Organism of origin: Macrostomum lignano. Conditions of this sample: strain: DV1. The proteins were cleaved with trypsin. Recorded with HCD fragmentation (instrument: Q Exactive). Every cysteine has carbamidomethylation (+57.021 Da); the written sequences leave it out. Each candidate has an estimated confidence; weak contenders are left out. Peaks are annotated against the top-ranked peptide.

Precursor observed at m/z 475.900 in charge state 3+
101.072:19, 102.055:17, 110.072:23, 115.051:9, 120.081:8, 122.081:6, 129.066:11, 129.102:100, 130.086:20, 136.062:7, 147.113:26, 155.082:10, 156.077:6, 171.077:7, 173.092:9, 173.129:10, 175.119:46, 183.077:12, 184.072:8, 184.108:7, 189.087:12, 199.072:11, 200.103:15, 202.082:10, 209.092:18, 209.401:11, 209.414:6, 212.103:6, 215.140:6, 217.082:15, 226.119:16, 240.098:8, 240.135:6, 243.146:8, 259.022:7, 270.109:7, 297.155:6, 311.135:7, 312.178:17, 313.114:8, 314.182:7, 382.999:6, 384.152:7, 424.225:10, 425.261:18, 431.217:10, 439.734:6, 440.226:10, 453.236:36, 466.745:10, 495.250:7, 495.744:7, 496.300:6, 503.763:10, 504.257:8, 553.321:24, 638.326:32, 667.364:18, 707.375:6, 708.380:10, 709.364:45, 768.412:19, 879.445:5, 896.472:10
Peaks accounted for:
Imm-Q: 101.072
Imm-E: 102.055
Imm-H: 110.072
b(2)+: 115.051
y(1)+: 175.119
b(3)-H2O+: 184.072
b(3)+: 202.082
y(2)+: 312.178
b(4)-H2O+: 313.114
b(5)-H2O+: 384.152
y(3)+: 425.261
y(8)-H2O++: 439.734
y(8)-NH3++: 440.226
y(4)+: 496.300
y(9)-H2O++: 503.763
y(9)-NH3++: 504.257
y(5)+: 553.321
y(6)+: 667.364
y(7)+: 768.412
y(8)-NH3+: 879.445
y(8)+: 896.472
Call: GGSEAQQTNGALHR (confidence 0.99)
Elemental formula: C56H92N22O22 | Theoretical neutral mass: 1424.6757 Da | Backbone bonds with an ion: 10 of 13